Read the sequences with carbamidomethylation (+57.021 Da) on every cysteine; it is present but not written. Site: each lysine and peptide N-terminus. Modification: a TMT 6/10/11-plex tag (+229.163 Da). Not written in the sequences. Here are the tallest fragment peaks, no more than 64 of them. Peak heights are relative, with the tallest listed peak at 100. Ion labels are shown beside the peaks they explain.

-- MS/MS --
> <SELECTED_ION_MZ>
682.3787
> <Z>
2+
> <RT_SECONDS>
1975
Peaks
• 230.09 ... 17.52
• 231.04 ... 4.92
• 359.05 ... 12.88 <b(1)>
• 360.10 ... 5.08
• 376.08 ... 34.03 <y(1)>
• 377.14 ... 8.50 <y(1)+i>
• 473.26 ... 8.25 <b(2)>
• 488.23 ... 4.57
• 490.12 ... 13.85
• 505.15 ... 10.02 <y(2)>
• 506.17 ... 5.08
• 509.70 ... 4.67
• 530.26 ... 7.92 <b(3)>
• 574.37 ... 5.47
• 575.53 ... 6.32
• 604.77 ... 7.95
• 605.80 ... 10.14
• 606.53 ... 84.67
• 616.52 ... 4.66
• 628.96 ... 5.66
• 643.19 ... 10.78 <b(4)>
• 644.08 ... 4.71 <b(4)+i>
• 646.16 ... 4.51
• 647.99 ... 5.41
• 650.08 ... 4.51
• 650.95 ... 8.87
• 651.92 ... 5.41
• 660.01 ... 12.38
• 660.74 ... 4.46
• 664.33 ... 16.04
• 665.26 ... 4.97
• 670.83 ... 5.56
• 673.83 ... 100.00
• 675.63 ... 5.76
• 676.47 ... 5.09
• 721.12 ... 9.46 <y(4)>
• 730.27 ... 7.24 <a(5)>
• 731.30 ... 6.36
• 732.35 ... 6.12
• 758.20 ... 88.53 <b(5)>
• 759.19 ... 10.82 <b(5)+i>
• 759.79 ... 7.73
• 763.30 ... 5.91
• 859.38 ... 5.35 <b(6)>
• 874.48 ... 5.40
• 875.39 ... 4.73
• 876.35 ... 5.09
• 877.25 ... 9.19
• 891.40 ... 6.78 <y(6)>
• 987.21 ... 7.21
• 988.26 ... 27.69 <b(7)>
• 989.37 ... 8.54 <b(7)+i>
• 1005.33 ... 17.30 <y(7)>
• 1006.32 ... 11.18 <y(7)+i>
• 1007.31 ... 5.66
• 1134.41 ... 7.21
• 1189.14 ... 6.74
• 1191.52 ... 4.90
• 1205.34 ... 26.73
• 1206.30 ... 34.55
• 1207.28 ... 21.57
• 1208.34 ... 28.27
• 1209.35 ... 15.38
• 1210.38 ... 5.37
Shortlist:
1. ENGIDTEK, probability 99%
Elemental formula: C52[13C]8H100N12[15N]2O21; Calculated mass: 1362.7397 Da; Error: +2.3 ppm; Intensity explained: 33%; Bond coverage: 7 of 7; Protein match: A-kinase anchor protein 5 (Akap5, D3YVF0); Location: 637-644; Protein's organism: Mus musculus; Measured neutral mass: 1362.743 Da

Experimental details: The study covers Homo sapiens and Mus musculus. The study asks how loss or mutation of the proteasome shuttle UBQLN2, linked to familial ALS/FTD, changes the proteome of mouse neural tissue. This dataset is one TMT10-plex of hippocampus from Ubqln2 knockout and wild-type littermate male mice. It was split into 12 high-pH reversed-phase fractions, each analysed by SPS-MS3. Sample details: material: hippocampus; tmt channels: Ubqln2 knockout and wild type littermates mixed; method: TMT10-plex SPS-MS3, Orbitrap Fusion; fraction: 6. The protein sample was treated with trypsin for digestion. How were the ions fragmented? By CID. Fragment m/z values are accurate only to about 0.5.